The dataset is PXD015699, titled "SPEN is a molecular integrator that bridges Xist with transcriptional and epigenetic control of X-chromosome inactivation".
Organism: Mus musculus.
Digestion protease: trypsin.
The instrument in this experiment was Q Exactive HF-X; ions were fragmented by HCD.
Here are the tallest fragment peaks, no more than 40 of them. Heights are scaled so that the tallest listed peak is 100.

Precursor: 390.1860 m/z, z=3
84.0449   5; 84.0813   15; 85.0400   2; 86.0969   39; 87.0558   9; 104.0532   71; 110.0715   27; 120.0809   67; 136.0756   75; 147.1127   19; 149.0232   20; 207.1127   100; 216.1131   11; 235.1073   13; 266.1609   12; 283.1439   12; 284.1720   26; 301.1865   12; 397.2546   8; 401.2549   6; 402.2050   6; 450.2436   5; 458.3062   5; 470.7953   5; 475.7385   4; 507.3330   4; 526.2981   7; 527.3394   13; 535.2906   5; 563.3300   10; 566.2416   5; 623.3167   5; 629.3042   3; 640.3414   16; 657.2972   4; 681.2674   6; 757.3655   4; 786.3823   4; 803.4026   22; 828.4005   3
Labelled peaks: 147.1127 = y1 +K; 284.1720 = y2 +H; 397.2546 = y3 +L; 526.2981 = y4 +E; 640.3414 = y5 +N; 803.4026 = y6 +Y; 402.2050 = y6++; 475.7385 = y7++ +F; 266.1609 = y2-H2O; 623.3167 = y5-NH3; 786.3823 = y6-NH3; 207.1127 = internal-SF-CO; 235.1073 = internal-SF; 84.0449 = immonium E-H2O; 84.0813 = immonium K-NH3; 86.0969 = immonium L/I; 87.0558 = immonium N; 104.0532 = immonium M; 110.0715 = immonium H; 120.0809 = immonium F; 136.0756 = immonium Y
ID: MSFYNELHK, high, 99%
Theoretical neutral mass: 1167.5383 Da
Mass error: -1.8 ppm
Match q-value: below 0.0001
Source protein: Nucleoporin NUP188 (Nup188, Q6ZQH8)
Protein positions: 471-479
Organism: Mus musculus
Neutral mass: 1167.536 Da
Stretches of unproven order: M1-S2